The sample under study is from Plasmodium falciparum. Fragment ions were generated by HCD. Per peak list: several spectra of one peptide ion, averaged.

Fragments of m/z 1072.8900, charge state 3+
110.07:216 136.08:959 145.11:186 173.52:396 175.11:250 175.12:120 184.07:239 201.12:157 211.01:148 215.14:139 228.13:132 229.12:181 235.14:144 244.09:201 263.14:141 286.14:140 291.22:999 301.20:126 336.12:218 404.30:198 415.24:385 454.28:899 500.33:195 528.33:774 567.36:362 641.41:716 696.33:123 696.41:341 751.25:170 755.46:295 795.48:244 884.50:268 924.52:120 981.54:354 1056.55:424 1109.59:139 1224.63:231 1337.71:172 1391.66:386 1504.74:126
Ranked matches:
* [iTRAQ4plex]-GVNIINEGDYGDLLYVIDQGEVEIYK[iTRAQ4plex], probability 99%
PTMs: an iTRAQ 4-plex tag on the N-terminus and an iTRAQ 4-plex tag on K26
Monoisotopic mass: 3215.6482 Da
Explained intensity: 83%
Order taken from the database: G1-V2, G8-D9, Y10-D12, L14-V16
Ions assigned:
110.07 216 unassigned
136.08 959 Y immonium
145.11 186 intact tag
173.52 396 unassigned
175.11 250 unassigned
175.12 120 unassigned
184.07 239 unassigned
201.12 157 internal DL-CO
211.01 148 unassigned
215.14 139 unassigned
228.13 132 internal NI
229.12 181 internal DL
235.14 144 internal YV-CO
244.09 201 internal NE
263.14 141 internal YV
286.14 140 internal GDL
291.22 999 y1
301.20 126 b2
336.12 218 internal GDY
404.30 198 unassigned
415.24 385 b3
454.28 899 y2
500.33 195 a4
528.33 774 b4
567.36 362 y3
641.41 716 b5
696.33 123 unassigned
696.41 341 y4
751.25 170 unassigned
755.46 295 b6
795.48 244 y5
884.50 268 b7
924.52 120 y6
981.54 354 y7
1056.55 424 b9
1109.59 139 y8
1224.63 231 y9
1337.71 172 y10
1391.66 386 b12
1504.74 126 b13